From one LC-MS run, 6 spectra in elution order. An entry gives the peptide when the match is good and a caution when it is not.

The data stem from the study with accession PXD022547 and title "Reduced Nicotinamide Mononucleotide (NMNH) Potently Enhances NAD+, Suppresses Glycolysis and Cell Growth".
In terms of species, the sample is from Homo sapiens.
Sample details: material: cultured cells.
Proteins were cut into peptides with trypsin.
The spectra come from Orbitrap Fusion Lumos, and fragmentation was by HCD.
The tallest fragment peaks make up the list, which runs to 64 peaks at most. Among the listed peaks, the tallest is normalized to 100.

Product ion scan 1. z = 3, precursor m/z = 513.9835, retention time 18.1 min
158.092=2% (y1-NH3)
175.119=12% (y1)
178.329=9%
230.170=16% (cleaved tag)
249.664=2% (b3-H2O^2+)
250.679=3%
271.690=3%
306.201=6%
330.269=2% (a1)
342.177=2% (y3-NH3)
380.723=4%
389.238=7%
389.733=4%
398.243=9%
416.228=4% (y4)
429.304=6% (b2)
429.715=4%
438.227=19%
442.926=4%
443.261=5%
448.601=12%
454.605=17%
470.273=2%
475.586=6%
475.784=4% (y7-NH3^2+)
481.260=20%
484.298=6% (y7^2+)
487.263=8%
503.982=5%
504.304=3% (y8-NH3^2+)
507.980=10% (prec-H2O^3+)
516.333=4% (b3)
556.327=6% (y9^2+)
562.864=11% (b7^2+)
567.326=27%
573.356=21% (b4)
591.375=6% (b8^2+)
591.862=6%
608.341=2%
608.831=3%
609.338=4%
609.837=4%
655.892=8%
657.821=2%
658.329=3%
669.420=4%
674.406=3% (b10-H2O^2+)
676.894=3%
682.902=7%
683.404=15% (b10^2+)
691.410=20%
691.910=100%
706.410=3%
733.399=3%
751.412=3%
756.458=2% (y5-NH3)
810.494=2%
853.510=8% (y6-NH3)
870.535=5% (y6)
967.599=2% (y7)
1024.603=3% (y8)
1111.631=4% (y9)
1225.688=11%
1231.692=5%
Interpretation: K[TMT6plex]ASGPPK[TMT6plex]GPSR
Confidence: uncertain, 45%
Lower-ranked matches: [TMT6plex]-KASGPPK[TMT6plex]GPSR [uncertain, 45%]

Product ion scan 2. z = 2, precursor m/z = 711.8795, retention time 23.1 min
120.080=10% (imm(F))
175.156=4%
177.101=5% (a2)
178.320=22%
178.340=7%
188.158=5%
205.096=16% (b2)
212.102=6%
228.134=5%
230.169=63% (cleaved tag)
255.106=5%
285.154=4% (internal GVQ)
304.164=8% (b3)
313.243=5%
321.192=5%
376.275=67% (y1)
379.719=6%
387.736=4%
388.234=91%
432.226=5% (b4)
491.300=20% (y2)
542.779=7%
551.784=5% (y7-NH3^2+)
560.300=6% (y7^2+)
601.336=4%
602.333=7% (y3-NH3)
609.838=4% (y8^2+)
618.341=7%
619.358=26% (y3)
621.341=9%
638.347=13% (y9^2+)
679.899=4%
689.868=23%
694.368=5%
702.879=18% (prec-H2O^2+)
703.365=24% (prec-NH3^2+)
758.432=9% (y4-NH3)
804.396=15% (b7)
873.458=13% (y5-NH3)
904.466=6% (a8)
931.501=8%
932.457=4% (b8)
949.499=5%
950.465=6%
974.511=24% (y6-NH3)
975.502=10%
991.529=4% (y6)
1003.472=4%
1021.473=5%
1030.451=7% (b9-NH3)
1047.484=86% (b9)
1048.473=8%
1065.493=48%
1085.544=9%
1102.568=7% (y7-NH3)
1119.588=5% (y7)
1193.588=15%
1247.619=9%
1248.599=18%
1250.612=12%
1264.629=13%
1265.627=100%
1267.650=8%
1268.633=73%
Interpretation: FGVQTDRQDK[TMT6plex]
Confidence: secure, 99%

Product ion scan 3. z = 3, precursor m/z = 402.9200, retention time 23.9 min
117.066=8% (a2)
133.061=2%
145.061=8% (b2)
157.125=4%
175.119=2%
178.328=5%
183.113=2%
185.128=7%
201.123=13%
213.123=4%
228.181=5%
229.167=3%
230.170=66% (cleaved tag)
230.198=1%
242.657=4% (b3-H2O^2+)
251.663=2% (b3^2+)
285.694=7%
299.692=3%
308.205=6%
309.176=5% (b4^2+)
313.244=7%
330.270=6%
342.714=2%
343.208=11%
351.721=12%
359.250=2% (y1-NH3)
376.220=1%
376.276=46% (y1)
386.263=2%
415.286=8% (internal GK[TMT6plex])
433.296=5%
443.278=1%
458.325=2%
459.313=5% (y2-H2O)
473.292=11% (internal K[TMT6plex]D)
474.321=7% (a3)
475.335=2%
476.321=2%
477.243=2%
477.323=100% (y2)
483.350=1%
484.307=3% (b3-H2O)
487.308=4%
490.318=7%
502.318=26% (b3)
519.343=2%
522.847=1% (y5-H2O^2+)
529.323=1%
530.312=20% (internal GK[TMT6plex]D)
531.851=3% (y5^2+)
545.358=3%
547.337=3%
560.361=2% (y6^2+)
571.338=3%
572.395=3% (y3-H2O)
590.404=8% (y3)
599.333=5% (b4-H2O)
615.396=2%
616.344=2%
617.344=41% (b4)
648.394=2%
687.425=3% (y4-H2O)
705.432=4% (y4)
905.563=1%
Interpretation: SGK[TMT6plex]DLTK[TMT6plex]
Confidence: secure, 99%

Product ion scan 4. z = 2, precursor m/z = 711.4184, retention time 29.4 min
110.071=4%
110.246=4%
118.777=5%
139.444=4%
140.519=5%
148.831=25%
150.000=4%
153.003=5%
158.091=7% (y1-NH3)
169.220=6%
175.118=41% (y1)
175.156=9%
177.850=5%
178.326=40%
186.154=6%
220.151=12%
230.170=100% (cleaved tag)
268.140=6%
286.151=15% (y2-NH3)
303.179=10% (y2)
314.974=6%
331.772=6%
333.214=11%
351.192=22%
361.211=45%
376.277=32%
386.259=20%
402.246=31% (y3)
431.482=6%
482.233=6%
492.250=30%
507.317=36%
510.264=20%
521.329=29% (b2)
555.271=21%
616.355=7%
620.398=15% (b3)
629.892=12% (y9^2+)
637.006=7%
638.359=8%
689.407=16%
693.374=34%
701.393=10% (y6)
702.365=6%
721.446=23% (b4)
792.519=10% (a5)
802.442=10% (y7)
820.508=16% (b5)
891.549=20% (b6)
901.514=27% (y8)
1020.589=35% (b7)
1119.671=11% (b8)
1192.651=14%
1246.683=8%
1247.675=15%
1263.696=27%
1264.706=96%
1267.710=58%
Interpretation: YK[TMT6plex]VTVAEVQR
Confidence: secure, 99%

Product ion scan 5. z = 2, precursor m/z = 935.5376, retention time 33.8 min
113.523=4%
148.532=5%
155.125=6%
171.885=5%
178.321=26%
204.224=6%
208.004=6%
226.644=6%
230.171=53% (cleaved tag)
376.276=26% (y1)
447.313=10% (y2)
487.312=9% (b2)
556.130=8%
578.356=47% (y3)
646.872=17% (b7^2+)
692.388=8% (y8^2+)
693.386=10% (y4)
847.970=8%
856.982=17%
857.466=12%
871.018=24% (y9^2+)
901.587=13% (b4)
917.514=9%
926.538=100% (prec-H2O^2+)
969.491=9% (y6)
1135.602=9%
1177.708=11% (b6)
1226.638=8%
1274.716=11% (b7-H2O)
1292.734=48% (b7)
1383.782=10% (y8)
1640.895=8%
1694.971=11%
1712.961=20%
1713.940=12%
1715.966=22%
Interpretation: EK[TMT6plex]GK[TMT6plex]FEDMAK[TMT6plex]
Confidence: secure, 99%

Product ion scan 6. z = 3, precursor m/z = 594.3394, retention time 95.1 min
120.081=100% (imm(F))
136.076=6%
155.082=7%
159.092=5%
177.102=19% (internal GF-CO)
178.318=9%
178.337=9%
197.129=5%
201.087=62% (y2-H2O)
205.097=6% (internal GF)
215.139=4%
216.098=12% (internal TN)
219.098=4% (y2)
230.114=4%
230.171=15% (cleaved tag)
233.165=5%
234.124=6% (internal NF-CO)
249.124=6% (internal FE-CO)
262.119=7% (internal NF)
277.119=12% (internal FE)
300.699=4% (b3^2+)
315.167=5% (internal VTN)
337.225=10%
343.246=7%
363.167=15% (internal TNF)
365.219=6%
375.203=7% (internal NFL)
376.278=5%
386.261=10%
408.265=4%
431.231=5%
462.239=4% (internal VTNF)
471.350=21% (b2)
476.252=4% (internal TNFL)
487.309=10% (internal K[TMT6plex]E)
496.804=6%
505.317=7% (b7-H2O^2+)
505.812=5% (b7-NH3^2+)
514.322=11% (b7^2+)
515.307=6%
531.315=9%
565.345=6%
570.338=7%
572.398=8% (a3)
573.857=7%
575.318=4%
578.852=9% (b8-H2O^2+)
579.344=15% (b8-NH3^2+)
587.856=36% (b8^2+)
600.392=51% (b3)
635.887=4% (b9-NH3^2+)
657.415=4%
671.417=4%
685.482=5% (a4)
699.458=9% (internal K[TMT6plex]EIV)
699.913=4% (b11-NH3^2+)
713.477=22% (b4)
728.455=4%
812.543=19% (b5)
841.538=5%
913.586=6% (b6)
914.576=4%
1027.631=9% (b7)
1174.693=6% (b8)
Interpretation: LK[TMT6plex]EIVTNFLAGFEA
Confidence: secure, 99%